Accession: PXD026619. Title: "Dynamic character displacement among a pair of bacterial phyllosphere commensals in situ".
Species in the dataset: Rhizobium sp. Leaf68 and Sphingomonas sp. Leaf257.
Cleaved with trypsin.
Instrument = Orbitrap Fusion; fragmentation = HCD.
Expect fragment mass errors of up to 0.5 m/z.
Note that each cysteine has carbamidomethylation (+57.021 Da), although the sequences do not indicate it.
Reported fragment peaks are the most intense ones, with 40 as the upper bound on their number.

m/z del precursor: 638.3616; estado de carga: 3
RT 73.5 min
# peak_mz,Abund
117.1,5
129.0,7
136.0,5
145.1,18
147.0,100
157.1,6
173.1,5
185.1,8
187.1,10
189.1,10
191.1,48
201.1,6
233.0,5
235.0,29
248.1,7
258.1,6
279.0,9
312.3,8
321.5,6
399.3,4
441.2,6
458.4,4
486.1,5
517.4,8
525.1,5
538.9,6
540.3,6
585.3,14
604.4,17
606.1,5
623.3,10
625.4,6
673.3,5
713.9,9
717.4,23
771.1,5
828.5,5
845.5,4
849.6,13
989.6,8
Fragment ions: 147.0 [y1 +K] | 248.1 [y2 +T] | 517.4 [y5 +GLV] | 604.4 [y6 +S] | 717.4 [y7 +L] | 845.5 [y8 +Q] | 989.6 [y10 +GS] | 185.1 [b2 +LA] | 625.4 [b6] | 129.0 [y1-H2O] | 828.5 [y8-NH3] | 157.1 [a2]
Top hit: LAPTNQVTVGSQLSGLVTK - 0.99
Modifications: none; Calculated monoisotopic mass: 1912.0629 Da; Mass error: +0.0 ppm; Matched intensity: 43%; Bonds covered: 9 of 18; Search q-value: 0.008; Measured neutral mass: 1912.063 Da; Order not fixed by the main ion series: L1-A2, P3-Q6, V7-V9, G10-S11, G15-V17